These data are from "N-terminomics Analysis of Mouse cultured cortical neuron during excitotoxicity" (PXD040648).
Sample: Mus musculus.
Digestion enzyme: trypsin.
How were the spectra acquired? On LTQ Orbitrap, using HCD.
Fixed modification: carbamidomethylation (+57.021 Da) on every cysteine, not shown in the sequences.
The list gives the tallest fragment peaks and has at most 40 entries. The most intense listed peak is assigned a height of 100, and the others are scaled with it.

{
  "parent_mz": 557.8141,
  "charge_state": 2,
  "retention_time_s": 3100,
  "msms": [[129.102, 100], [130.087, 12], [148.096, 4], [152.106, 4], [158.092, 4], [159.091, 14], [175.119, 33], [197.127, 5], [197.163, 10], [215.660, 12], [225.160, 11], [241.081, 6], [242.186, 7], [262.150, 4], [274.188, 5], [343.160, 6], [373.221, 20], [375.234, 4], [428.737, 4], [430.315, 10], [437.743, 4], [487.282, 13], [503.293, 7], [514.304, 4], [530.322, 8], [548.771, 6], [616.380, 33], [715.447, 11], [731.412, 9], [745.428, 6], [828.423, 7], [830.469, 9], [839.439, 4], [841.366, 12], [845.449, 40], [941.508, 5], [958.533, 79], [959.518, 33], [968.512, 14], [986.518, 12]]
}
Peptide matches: {"[Dimethyl]-QINDIQLSR": 0.90}
PTMs: dimethylation on the N-terminus | Theoretical neutral mass: 1113.6142 Da | Source protein: Eukaryotic translation initiation factor 3 subunit I (Eif3i, Q9QZD9) | Position in protein: 190-198 | Species: Mus musculus | Precursor neutral mass: 1113.614 Da
Annotation: 129.102 = a1 | 958.533 = y8 | 845.449 = y7 | 616.380 = y5 | 175.119 = y1 | 731.412 = y6 | 503.293 = y4 | 828.423 = y7-17 | 242.186 = a2 | 343.160 = int. IND | 941.508 = y8-17 | 375.234 = y3 | 158.092 = y1-17 | 262.150 = y2